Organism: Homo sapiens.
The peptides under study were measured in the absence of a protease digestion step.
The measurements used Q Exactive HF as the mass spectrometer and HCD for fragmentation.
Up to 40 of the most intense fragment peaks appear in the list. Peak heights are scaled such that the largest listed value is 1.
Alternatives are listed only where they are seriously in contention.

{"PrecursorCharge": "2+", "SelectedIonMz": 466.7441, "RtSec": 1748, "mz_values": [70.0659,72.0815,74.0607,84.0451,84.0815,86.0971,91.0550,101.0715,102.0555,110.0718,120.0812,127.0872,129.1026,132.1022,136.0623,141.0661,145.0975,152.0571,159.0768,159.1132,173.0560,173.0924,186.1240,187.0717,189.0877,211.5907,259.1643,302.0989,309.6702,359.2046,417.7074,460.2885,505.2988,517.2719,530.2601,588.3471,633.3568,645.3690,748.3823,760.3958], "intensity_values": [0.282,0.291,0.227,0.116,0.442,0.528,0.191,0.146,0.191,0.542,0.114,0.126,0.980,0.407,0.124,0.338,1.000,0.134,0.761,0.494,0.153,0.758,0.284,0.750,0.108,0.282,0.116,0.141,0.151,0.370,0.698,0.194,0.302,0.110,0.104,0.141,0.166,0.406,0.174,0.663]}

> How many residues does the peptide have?
The peptide has 9 residues.

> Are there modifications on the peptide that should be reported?
No modifications to list.

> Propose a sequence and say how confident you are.
  TADGQTRAL (prob. 99%)

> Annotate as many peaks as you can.
a1 at 74.0607 | immonium Q-17 at 84.0451 | immonium L/I at 86.0971 | immonium Q at 101.0715 | y1 at 132.1022 | a2 at 145.0975 | b2 at 173.0924 | y4 at 460.2885 | y5 at 588.3471 | y6 at 645.3690 | y7 at 760.3958
Likely also present: GEDGAGKTSL, 2+, precursor 467.73. Ions: b2 at 187.0717 | b3 at 302.0989 | y5 at 505.2988 | y7 at 633.3568 | y8 at 748.3823